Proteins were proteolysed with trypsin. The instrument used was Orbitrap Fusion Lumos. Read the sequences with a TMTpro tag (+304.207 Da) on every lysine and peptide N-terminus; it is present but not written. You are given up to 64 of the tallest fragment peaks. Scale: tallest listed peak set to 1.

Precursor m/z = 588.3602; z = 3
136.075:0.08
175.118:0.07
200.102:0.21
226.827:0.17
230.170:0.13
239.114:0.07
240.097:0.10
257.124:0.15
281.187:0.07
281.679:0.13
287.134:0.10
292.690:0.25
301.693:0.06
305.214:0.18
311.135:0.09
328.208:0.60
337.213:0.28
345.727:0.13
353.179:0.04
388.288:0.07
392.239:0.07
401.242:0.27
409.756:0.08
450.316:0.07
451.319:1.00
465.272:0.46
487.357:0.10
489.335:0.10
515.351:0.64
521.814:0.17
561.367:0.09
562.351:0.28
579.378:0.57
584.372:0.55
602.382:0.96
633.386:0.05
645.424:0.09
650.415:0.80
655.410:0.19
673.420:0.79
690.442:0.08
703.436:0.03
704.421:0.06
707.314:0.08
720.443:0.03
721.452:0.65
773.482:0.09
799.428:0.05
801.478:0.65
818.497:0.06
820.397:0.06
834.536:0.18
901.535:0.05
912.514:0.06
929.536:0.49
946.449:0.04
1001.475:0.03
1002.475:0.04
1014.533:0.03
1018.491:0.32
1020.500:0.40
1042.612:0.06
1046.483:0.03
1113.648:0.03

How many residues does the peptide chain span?
Peptide length = 11 residues.

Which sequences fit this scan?
PLSAQQLAAQK
Reliability: high, 99%

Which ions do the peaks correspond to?
y1 = 451.319 | y2 = 579.378 | y3 = 650.415 | y4 = 721.452 | y5 = 834.536 | b2 = 515.351 | b3 = 602.382 | b4 = 673.420 | b5 = 801.478 | b6 = 929.536 | b7 = 1042.612 | b8 = 1113.648 | y2-H2O = 561.367 | y2-NH3 = 562.351 | y2-NH3^2 = 281.679 | y3-NH3 = 633.386 | y4-H2O = 703.436 | y4-NH3 = 704.421 | b3-H2O = 584.372 | b4-H2O = 655.410 | b6-NH3 = 912.514 | a2 = 487.357 | a4 = 645.424 | a5 = 773.482 | a6 = 901.535 | int AQ = 200.102 | int QQ = 257.124 | int SAQ = 287.134 | tag ion = 305.214